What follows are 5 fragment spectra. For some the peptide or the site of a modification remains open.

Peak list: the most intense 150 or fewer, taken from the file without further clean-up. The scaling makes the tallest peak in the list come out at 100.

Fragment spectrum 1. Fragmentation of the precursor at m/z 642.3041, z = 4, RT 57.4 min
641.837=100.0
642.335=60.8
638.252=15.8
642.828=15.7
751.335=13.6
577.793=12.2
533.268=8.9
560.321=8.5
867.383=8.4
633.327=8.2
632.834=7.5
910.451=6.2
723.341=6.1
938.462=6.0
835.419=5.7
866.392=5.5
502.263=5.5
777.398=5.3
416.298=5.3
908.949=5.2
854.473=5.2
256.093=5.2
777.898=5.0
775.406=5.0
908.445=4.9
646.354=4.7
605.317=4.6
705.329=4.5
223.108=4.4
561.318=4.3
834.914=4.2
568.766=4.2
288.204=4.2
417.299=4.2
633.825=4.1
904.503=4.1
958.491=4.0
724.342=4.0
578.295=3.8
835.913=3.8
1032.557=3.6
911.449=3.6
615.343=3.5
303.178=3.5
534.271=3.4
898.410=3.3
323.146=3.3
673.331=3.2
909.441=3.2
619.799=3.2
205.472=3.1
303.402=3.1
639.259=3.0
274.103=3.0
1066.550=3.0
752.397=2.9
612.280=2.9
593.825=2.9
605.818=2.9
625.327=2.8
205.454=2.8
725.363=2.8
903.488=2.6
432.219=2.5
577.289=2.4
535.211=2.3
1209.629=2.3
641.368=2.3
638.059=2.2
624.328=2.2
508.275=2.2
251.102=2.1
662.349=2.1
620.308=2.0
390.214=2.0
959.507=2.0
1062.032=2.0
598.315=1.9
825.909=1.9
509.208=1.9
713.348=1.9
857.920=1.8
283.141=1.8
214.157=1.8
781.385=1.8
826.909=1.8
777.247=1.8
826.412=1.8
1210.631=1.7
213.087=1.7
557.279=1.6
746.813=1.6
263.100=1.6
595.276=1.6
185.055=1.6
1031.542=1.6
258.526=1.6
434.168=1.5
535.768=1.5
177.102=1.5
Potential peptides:
1. [Carbamidomethyl]-HQEGEIFDTEKEKYEITEQR - more likely than not
Peak annotations: 303.178: y2, 323.146: b2, 432.219: y3, 509.208: b4, 533.268: y4, 534.271: y4+i, 638.059: precursor-17^4, 638.252: b5, 639.259: b5+i, 646.354: y5, 662.349: y10^2, 723.341: a6, 724.342: a6+i, 751.335: b6, 775.406: y6, 777.398: y12^2, 777.898: y12^2+i, 825.909: y13-18^2, 826.412: y13-18^2+i, 826.909: y13-18^2+2i, 834.914: y13^2, 835.419: y13^2+i, 898.410: b7, 908.445: y14^2, 908.949: y14^2+i, 938.462: y7, 1066.550: y8

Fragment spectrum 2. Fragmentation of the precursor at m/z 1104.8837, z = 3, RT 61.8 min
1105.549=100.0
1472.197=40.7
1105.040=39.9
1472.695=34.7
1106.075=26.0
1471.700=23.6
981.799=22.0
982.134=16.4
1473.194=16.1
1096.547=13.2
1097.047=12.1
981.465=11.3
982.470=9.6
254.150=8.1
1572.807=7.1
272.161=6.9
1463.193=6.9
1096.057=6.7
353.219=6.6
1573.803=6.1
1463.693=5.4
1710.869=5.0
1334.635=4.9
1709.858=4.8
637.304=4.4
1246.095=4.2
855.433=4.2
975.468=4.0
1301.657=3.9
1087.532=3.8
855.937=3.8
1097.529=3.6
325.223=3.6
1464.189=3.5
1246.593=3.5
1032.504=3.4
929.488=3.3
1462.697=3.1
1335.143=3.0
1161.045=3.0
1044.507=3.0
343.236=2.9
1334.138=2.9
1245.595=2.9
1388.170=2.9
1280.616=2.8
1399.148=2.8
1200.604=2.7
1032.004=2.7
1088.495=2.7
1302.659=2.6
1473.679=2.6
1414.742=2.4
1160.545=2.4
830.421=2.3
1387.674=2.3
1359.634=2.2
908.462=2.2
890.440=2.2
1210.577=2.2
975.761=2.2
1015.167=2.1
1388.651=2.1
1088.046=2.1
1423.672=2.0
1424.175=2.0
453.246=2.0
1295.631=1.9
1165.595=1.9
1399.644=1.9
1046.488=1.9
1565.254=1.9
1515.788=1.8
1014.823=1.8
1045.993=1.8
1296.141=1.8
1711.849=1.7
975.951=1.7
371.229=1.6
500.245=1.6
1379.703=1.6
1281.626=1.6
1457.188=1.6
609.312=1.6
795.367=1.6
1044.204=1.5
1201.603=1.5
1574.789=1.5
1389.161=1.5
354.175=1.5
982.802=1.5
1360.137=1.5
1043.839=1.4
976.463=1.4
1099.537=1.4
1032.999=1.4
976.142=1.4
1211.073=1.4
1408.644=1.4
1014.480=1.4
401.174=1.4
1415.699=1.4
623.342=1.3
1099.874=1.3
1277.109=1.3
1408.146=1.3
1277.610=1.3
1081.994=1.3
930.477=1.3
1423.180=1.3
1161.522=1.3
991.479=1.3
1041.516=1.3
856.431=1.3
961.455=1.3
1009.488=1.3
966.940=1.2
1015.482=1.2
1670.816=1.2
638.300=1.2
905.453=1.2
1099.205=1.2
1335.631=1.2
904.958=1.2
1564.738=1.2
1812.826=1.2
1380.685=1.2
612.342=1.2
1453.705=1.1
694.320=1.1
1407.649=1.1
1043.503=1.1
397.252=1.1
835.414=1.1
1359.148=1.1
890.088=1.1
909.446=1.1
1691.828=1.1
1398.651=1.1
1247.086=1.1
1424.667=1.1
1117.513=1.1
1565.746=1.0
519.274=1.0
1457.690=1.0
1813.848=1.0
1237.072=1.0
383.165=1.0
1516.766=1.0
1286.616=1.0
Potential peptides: no reliable match

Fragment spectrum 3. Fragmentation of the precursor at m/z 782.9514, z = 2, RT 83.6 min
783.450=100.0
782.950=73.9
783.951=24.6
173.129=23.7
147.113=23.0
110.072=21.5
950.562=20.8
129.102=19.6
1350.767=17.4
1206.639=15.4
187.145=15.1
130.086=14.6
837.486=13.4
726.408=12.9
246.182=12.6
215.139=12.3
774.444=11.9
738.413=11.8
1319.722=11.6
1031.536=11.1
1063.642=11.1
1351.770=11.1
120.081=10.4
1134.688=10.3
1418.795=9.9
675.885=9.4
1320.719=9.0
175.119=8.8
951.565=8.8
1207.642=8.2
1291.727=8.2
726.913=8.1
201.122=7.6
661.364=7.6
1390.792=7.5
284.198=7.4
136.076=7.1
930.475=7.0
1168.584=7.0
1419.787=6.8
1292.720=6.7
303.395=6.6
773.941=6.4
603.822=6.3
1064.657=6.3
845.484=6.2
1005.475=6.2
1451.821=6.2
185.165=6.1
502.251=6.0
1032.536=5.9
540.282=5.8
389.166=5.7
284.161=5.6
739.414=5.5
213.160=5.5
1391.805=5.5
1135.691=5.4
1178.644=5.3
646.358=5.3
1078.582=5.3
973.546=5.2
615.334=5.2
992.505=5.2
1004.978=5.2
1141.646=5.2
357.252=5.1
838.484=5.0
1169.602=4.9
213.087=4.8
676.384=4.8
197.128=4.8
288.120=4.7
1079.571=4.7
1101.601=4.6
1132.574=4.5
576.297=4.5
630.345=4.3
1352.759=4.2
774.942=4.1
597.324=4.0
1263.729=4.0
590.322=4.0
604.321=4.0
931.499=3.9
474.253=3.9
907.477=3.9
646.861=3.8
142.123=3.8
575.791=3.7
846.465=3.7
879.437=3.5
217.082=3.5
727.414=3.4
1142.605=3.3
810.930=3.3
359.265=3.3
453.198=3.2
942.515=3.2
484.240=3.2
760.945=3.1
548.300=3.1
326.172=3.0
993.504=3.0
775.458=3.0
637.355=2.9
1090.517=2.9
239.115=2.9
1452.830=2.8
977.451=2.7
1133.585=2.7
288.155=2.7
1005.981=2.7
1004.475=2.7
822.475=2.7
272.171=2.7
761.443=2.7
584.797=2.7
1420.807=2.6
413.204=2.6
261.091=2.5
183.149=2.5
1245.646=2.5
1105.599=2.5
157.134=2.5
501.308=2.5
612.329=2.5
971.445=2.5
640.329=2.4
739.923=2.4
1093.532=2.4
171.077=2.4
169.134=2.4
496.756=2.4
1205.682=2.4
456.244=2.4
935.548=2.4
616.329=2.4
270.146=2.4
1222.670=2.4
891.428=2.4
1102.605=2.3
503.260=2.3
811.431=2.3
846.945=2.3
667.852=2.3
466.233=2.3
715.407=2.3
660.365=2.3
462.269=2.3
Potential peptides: no peptide assigned

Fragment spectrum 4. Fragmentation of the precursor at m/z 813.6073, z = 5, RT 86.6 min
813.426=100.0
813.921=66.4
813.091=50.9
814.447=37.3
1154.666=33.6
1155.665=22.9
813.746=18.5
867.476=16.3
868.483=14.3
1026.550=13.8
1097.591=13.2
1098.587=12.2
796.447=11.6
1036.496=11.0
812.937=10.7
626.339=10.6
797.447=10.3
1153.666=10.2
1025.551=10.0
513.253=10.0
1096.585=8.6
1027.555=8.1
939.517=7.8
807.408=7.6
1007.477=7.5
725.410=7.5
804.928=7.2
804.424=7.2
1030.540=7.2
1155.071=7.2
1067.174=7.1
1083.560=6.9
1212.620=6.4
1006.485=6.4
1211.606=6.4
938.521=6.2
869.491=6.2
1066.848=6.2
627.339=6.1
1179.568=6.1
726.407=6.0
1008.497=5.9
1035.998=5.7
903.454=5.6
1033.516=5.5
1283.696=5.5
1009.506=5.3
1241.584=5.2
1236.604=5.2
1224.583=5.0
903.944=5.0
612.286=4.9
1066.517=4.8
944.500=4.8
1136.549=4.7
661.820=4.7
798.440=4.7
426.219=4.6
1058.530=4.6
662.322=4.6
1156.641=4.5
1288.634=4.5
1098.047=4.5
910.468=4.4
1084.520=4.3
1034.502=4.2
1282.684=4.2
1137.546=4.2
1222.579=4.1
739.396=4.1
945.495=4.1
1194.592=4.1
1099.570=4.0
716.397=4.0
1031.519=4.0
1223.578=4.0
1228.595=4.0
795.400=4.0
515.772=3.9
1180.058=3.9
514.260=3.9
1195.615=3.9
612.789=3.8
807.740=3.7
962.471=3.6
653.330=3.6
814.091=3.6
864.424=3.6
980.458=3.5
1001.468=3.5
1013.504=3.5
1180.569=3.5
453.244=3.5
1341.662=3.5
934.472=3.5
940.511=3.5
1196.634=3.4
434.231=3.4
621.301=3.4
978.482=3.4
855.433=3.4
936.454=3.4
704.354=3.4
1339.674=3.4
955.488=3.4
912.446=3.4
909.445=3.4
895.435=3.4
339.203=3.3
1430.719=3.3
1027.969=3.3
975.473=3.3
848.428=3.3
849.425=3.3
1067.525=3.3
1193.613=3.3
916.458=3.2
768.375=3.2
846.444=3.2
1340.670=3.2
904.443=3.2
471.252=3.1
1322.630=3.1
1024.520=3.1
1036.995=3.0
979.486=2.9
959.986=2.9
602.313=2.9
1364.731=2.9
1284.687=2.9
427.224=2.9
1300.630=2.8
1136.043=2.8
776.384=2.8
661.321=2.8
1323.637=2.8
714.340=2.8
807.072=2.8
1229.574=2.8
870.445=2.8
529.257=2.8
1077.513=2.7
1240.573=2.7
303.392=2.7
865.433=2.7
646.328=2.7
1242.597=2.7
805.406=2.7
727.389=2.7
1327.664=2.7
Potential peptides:
1. SKPSEPIQPVNTWEISSLPSSTVTSETLPSSLSPSVEK with a potassium ion in place of a proton (+37.956 Da); the site is not settled - about even
Peak annotations: 434.231: b8^2, 515.772: y10^2, 529.257: b5, 739.396: b7, 916.458: y9-17, 1013.504: y10-17, 1030.540: y10, 1035.998: y20^2, 1036.496: y20^2+i, 1036.995: y20^2+2i, 1136.043: y22^2, 1136.549: y22^2+i, 1179.568: y23^2, 1300.630: y25^2

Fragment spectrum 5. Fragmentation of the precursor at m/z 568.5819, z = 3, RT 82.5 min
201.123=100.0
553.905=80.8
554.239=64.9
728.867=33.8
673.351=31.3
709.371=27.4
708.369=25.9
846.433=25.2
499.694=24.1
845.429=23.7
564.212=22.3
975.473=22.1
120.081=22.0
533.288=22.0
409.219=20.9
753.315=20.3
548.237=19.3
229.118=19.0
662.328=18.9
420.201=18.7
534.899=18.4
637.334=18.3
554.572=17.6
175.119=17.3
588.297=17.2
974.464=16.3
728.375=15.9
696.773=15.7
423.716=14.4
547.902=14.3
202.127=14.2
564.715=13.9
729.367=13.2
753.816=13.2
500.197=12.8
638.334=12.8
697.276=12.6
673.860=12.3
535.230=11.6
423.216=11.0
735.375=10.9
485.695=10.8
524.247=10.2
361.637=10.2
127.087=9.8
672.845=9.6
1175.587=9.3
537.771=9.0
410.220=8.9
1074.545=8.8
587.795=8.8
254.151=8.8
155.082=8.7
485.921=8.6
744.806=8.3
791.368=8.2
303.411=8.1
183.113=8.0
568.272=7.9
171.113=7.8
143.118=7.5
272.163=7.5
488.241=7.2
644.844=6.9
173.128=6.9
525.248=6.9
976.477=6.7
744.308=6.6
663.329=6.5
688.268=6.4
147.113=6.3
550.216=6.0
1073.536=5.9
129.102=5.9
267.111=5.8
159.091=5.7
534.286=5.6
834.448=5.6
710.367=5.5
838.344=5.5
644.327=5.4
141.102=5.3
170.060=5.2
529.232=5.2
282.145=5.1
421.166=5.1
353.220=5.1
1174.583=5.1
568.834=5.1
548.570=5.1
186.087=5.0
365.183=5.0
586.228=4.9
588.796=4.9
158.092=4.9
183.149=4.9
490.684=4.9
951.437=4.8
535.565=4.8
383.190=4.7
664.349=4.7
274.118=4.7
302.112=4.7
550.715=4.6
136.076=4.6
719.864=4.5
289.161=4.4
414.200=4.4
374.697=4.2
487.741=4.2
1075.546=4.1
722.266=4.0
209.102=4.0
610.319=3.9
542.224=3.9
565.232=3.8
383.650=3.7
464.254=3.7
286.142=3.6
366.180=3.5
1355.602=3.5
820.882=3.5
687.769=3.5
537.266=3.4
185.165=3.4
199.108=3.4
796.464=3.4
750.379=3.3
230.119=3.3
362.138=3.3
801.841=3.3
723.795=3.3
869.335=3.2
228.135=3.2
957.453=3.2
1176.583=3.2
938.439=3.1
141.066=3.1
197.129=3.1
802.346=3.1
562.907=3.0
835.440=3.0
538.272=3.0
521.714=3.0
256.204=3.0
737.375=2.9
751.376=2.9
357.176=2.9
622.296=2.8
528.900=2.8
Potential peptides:
1. TPLSEAEFEEIMNR and a calcium ion in place of two protons (+37.947 Da), position not fixed by the fragments - highly likely
Peak annotations: 120.081: imm. F, 158.092: y1-17, 171.113: a2, 175.119: y1, 199.108: b2, 289.161: y2, 420.201: y3, 533.288: y4, 534.899: y13^3, 535.230: y13^3+i, 535.565: y13^3+2i, 562.907: precursor-17^3, 644.327: y5-18, 662.328: y5, 663.329: y5+i, 687.769: y11-18^2, 688.268: y11-17^2, 696.773: y11^2, 697.276: y11^2+i, 744.308: y12-18^2, 744.806: y12-17^2, 753.315: y12^2, 753.816: y12^2+i, 791.368: y6, 801.841: y13^2, 802.346: y13^2+i, 938.439: y7

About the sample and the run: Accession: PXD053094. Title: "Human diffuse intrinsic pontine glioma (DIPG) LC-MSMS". The sample under study is from Homo sapiens. The study examines how H3.3K27M oncohistones drive CREB5/ID1 expression to sustain stem-like states in diffuse intrinsic pontine glioma cells, and how CREB5 cooperates with BRG1. Flag-tag immunoprecipitation coupled with mass spectrometry was used to identify interaction partners of a Flag-tagged bait, compared with an empty-vector control. Whole-cell lysates of DIPG cells immunoprecipitated with anti-Flag affinity gel, eluates run on SDS-PAGE, Coomassie-stained bands excised, in-gel digested and analysed by LC-MS/MS on a Q Exactive HF; database search against human UniProt at 1% FDR. Conditions of this sample: material: anti-Flag immunoprecipitate from whole-cell lysate; extract: Flag affinity pull-down, SDS-PAGE gel bands. The sample was digested using trypsin. Mass spectrometer Q Exactive HF, fragmentation HCD.